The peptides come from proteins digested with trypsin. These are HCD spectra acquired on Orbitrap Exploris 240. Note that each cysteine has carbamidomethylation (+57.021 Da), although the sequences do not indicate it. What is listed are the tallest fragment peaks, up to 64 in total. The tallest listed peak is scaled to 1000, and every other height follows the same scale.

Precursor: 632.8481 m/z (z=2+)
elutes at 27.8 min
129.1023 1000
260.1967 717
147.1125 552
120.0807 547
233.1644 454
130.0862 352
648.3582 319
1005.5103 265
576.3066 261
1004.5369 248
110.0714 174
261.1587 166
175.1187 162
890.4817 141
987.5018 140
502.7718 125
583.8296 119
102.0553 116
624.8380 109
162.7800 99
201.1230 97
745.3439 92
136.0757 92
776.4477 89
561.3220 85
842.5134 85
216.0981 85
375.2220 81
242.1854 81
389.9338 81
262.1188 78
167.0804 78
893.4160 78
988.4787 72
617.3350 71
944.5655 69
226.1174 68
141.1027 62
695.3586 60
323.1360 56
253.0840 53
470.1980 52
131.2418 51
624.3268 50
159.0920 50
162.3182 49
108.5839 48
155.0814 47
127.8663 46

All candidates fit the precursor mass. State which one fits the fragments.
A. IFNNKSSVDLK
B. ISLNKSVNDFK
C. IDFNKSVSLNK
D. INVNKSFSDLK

A (IFNNKSSVDLK).

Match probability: 99%
Peak identities: y1 147.11 | y2 260.20 | y3 375.22 | y5 561.32 | y6 648.36 | y7 776.45 | y9 1004.54 | y9^2 502.77 | y10^2 576.31 | b2 261.16 | b5 617.34 | b8 890.48 | b9 1005.51 | y1-H2O 129.10 | y1-NH3 130.09 | y2-H2O 242.19 | b9-H2O 987.50 | b9-NH3 988.48 | a2 233.16 | precursor-NH3^2 624.33 | FN internal 262.12 | imm. F 120.08